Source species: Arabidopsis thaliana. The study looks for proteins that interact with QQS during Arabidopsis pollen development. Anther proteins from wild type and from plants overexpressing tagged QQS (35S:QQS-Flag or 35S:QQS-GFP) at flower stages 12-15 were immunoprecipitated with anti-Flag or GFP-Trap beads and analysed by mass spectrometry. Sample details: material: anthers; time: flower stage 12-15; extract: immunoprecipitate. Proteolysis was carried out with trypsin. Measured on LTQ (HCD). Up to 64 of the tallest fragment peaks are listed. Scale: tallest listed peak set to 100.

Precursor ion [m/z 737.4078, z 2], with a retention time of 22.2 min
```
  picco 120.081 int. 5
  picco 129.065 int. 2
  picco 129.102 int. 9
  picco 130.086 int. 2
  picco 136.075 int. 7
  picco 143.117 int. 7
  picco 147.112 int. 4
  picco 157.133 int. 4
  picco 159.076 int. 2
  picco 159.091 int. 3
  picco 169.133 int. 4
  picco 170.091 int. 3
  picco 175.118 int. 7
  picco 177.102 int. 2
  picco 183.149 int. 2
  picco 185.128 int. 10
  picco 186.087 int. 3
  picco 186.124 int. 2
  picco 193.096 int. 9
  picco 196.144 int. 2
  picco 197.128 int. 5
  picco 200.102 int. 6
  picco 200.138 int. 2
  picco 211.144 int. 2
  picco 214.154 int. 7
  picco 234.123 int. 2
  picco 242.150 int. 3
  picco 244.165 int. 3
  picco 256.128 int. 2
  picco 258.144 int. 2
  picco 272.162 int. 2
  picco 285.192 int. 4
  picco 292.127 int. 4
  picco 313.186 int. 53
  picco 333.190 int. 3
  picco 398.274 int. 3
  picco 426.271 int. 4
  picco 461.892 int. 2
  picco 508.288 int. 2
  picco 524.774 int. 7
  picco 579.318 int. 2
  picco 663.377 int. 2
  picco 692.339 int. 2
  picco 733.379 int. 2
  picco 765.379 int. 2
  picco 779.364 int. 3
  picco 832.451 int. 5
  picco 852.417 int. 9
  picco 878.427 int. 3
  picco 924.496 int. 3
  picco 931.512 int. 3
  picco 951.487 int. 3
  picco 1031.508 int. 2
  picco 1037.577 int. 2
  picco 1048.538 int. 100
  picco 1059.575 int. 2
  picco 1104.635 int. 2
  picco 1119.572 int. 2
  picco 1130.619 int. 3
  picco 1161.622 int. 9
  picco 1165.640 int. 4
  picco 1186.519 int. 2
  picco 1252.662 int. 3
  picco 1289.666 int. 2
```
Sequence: IAQIPVSE(cam)AYLGR
Confidence: fairly high, 90%
Alternatives: none
Elemental formula: C66H108N18O20 | Calculated mass: 1472.7987 Da | Precursor mass error: +1.6 ppm | Protein: ATP synthase subunit alpha, chloroplastic (atpA, P56757) | Protein positions: 95-107 | Organism: Arabidopsis thaliana | Precursor neutral mass: 1472.801 Da | Residues the ladder does not order: I1-A2, Y10-G12
Assignments:
ion	m/z
y9	1048.538
b3	313.186
b2	185.128
y10	1161.622
y7	852.417
y1	175.118
imm Y	136.075
y9 2+	524.774
internal QI-CO	214.154
internal AQ	200.102
internal PV	197.128
a3	285.192
b4	426.271
a2	157.133
internal PV-CO	169.133
a4	398.274
internal QI	242.150
y8	951.487
y9-NH3	1031.508
internal IP-CO	183.149
y11	1289.666
y6	765.379
y4	508.288
internal IP	211.144
y5	579.318